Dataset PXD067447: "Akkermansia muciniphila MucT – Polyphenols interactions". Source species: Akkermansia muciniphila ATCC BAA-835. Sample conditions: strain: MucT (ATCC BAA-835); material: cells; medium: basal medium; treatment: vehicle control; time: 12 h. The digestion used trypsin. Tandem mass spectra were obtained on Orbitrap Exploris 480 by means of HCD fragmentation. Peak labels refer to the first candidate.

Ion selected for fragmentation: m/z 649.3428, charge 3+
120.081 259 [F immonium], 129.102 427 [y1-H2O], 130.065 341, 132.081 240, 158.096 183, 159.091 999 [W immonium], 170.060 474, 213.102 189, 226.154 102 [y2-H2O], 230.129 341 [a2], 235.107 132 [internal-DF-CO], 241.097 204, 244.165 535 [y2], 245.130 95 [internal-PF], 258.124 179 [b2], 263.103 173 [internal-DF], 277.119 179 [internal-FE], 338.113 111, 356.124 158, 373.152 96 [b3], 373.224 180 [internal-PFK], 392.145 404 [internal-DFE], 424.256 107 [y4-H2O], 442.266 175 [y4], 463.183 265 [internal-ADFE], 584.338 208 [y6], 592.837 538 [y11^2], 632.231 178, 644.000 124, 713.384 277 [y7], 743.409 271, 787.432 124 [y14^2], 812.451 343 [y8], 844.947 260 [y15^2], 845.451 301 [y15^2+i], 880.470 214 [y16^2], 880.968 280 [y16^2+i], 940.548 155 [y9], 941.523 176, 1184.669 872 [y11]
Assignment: WADFEIPFKVEAAPTPK [99%]
PTMs: none; Formula: C94H136N20O25; Monoisotopic mass: 1944.9985 Da; Precursor mass error: +4.1 ppm; Backbone bonds with an ion: 10 of 16; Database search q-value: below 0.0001; Protein: Uncharacterized protein (Amuc_1102, B2UR43); Residues: 65-81; Neutral mass: 1945.007 Da; Residues whose order the peaks leave open: F4-I6, P7-F8, P14-T15, P16-K17